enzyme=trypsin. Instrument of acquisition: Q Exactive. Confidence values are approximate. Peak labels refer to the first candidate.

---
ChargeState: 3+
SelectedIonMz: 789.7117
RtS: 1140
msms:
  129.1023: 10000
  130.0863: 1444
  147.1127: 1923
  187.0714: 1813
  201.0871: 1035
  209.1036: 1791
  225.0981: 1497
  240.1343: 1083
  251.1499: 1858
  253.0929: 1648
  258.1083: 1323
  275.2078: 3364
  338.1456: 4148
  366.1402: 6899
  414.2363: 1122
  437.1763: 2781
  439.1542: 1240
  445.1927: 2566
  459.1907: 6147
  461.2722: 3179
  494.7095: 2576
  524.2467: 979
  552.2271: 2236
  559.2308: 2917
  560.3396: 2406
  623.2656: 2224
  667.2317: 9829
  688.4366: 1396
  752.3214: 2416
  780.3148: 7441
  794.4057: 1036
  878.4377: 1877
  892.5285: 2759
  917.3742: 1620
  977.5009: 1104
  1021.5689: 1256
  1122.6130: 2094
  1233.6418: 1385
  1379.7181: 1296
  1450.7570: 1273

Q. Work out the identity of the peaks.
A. {"y1 +K": 147.1127, "y2 +K": 275.2078, "y4 +GE": 461.2722, "y5 +V": 560.3396, "y6 +K": 688.4366, "y8 +GF": 892.5285, "y9 +E": 1021.5689, "y10 +T": 1122.6130, "y12 +EQ": 1379.7181, "y13 +A": 1450.7570, "y14++ +H": 794.4057, "b3 +[Acetyl]-ADH": 366.1402, "b4 +A": 437.1763, "b6 +DD": 667.2317, "b7 +L": 780.3148, "b8 +H": 917.3742, "b8++": 459.1907, "b9++ +A": 494.7095, "b10++ +E": 559.2308, "b11++ +Q": 623.2656, "y1-H2O": 129.1023, "y1-NH3": 130.0863, "y11-NH3": 1233.6418, "a2": 201.0871, "a3": 338.1456, "a7": 752.3214, "internal-AD": 187.0714, "internal-HA": 209.1036, "internal-DH-CO": 225.0981, "internal-LH": 251.1499, "internal-DH": 253.0929, "internal-EQ": 258.1083, "internal-KVGE": 414.2363, "internal-DHAD": 439.1542}

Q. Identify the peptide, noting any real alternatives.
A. [Acetyl]-ADHADDLHAEQTEGFKVGEKK, probability 99%

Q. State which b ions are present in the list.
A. b3, b4, b6, b7, b8, b9, b10 and b11.

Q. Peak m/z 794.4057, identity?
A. m/z 794.4057 corresponds to y14++, i.e. the last 14 residues (HAEQTEGFKVGEKK), charge 2+.